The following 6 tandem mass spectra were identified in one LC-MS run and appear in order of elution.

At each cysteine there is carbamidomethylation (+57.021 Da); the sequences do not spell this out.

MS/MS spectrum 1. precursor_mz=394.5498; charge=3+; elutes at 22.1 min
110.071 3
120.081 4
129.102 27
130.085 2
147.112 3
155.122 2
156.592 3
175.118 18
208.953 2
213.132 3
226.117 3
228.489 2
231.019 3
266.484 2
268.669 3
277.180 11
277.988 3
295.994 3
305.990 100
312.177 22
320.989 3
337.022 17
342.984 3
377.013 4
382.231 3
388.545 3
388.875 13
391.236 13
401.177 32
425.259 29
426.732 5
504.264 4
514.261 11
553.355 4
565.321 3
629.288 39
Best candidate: REDLDKLHR 0.99
Formula: C49H84N18O16
Explained peaks: 110.071 [imm H], 156.592 [y2^2+], 175.118 [y1], 213.132 [y3^2+], 268.669 [y4-17^2+], 277.180 [y4^2+], 312.177 [y2], 382.231 [y6-18^2+], 388.545 [prec-18^3+], 388.875 [prec-17^3+], 391.236 [y6^2+], 401.177 [b3], 425.259 [y3], 426.732 [b7-18^2+], 504.264 [b8^2+], 514.261 [b4], 553.355 [y4], 629.288 [b5]

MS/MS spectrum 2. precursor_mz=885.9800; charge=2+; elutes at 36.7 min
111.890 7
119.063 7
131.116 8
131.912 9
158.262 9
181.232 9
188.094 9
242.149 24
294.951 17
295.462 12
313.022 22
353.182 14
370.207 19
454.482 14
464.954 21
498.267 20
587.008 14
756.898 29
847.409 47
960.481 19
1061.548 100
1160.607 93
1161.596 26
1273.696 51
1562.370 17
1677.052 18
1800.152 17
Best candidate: LQQQIVTIENAEKEK 0.99
Formula: C76H131N21O27
Explained peaks: 242.149 [b2], 353.182 [b3-17], 370.207 [b3], 498.267 [b4], 756.898 [y13-17^2+], 847.409 [y7], 960.481 [y8], 1061.548 [y9], 1160.607 [y10], 1273.696 [y11]

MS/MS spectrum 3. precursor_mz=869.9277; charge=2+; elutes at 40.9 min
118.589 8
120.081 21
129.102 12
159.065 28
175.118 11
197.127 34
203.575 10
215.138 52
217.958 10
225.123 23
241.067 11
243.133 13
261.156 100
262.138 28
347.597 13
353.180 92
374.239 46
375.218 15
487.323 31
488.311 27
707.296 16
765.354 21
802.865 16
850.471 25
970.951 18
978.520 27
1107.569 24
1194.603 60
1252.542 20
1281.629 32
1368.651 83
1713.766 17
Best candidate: ELQSSSEQN(deam)TFLINK 0.90
Formula: C74H119N19O29
Explained peaks: 120.081 [imm F], 129.102 [y1-18], 215.138 [a2], 225.123 [b2-18], 243.133 [b2], 261.156 [y2], 353.180 [b3-18], 374.239 [y3], 487.323 [y4], 850.471 [y7], 978.520 [y8], 1107.569 [y9], 1194.603 [y10], 1252.542 [b11], 1281.629 [y11], 1368.651 [y12]

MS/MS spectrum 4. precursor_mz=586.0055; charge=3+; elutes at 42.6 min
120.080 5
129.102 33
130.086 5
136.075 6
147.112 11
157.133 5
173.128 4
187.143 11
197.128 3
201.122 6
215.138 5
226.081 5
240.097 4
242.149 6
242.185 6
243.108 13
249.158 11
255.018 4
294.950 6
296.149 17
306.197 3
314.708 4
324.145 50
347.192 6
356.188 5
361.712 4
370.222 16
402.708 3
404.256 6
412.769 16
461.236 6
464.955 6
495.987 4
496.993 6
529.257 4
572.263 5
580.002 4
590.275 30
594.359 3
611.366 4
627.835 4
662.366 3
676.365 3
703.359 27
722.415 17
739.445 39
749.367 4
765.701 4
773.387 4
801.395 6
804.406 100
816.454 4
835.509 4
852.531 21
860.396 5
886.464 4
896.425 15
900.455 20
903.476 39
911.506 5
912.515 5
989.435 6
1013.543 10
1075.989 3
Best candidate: LKLQQQIVTIENAEK at M+1 0.90
Formula: C77H135N21O25
Explained peaks: 129.102 [y1-18], 130.086 [y1-17], 147.112 [y1], 173.128 [internal VT-28], 187.143 [internal TI-28], 197.128 [internal TI-18], 201.122 [internal VT], 215.138 [internal TI], 242.149 [internal LQ], 242.185 [b2], 306.197 [b5^2+], 347.192 [y3], 361.712 [b6-17^2+], 370.222 [b6^2+], 402.708 [y7^2+], 461.236 [y4], 572.263 [y5-18], 580.002 [prec-17^3+], 590.275 [y5], 594.359 [b5-17], 627.835 [y11-18^2+], 703.359 [y6], 722.415 [b6-17], 739.445 [b6], 804.406 [y7], 835.509 [b7-17], 852.531 [b7], 903.476 [y8]

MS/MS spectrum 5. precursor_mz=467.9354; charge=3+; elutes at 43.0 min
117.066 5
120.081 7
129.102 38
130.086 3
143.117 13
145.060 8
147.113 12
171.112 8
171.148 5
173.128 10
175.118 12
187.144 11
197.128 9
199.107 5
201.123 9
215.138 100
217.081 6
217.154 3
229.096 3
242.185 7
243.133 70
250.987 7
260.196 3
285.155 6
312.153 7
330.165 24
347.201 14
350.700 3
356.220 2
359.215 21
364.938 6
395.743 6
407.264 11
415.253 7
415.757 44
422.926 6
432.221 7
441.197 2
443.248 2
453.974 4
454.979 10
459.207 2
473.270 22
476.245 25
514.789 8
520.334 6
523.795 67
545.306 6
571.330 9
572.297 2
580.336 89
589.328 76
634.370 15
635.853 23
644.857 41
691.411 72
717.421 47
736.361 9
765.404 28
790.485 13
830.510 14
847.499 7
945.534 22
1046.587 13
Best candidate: LEITDIKLETAR 0.99
Formula: C61H108N16O21
Explained peaks: 175.118 [y1], 215.138 [a2], 217.081 [internal TD], 242.185 [internal IK], 243.133 [b2], 312.153 [internal ITD-18], 330.165 [internal ITD], 347.201 [y3], 350.700 [y6-17^2+], 356.220 [b3], 359.215 [y6^2+], 415.757 [y7^2+], 443.248 [internal ITDI], 459.207 [internal EITD], 473.270 [y8^2+], 476.245 [y4], 514.789 [y9-18^2+], 523.795 [y9^2+], 580.336 [y10^2+], 589.328 [y5], 635.853 [y11-18^2+], 644.857 [y11^2+], 717.421 [y6], 830.510 [y7], 945.534 [y8], 1046.587 [y9]

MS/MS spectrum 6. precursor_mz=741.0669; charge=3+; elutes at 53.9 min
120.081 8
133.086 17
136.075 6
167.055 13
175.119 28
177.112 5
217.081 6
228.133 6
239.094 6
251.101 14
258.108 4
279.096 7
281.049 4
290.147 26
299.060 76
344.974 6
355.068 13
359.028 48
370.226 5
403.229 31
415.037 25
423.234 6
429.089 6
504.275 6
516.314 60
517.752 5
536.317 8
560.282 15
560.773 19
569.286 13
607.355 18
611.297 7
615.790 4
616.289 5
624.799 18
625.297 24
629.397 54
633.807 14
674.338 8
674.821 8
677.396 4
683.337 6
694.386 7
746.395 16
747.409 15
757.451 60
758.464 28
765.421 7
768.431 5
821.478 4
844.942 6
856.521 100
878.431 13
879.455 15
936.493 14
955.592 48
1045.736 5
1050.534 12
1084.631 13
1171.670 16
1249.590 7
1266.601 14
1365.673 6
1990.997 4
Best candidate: TALHLASANGNSEVVQLLLDR 0.99
Formula: C95H161N29O32
Explained peaks: 175.119 [y1], 217.081 [internal SE], 228.133 [internal VQ], 290.147 [y2], 370.226 [y6-18^2+], 403.229 [y3], 423.234 [b4], 516.314 [y4], 536.317 [b5], 560.282 [b12-18^2+], 560.773 [b12-17^2+], 569.286 [b12^2+], 607.355 [b6], 624.799 [b13-18^2+], 625.297 [b13-17^2+], 629.397 [y5], 633.807 [b13^2+], 674.338 [b14-18^2+], 674.821 [b14-17^2+], 683.337 [b14^2+], 694.386 [b7], 747.409 [b8-18], 757.451 [y6], 765.421 [b8], 844.942 [b17-17^2+], 856.521 [y7], 879.455 [b9], 936.493 [b10], 955.592 [y8], 1050.534 [b11], 1084.631 [y9], 1171.670 [y10], 1249.590 [b13-17], 1266.601 [b13], 1365.673 [b14]

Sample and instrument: Biological source: Homo sapiens. The peptides come from proteins digested with trypsin. The fragmentation method was HCD.